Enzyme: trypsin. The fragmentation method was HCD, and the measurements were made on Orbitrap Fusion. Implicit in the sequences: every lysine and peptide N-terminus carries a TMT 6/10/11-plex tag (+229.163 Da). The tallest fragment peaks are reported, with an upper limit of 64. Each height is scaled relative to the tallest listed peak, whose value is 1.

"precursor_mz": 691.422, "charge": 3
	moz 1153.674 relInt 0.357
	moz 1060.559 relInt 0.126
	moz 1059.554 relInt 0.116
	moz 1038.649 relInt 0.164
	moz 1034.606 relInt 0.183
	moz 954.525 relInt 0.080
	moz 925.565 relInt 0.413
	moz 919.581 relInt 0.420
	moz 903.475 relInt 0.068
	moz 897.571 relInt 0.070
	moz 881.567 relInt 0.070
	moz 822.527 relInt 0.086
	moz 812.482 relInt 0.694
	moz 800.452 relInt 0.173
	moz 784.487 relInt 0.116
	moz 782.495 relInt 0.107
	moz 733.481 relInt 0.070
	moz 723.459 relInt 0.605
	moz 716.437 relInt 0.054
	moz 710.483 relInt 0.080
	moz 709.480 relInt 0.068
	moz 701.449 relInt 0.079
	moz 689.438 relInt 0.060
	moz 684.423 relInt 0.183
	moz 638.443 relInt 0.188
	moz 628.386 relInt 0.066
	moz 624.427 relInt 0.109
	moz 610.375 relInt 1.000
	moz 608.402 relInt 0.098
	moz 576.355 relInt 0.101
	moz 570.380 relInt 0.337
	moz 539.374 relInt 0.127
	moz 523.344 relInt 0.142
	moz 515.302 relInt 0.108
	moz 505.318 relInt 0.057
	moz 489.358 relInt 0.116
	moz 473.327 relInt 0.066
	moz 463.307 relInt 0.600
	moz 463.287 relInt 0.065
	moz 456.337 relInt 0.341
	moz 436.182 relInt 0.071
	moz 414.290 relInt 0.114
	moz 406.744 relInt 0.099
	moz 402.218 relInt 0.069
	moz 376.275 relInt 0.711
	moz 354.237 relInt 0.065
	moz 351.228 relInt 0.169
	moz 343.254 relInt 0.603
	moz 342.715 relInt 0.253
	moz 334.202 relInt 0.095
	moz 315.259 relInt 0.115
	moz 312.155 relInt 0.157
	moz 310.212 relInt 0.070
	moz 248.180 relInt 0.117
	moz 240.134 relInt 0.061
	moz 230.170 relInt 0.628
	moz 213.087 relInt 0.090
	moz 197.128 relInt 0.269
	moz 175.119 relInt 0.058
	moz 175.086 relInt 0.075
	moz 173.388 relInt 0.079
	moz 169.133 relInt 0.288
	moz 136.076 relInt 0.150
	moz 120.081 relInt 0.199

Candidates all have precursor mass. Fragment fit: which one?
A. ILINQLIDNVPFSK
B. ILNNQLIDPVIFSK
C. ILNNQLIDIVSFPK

Answer: B

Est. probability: 99%
Fragment assignments: {"y1": 376.275, "y2": 463.307, "y3": 610.375, "y4": 723.459, "y5": 822.527, "y6": 919.581, "y7": 1034.606, "b1": 343.254, "b2": 456.337, "b3": 570.380, "b4": 684.423, "b5": 812.482, "b6": 925.565, "b7": 1038.649, "b8": 1153.674, "y12-NH3^2": 800.452, "a1": 315.259, "a5": 784.487, "a6": 897.571, "internal PV-CO": 169.133, "internal PV": 197.128, "internal DP": 213.087, "internal PVI": 310.212, "internal DPV": 312.155, "F immonium": 120.081, "tag ion": 230.170}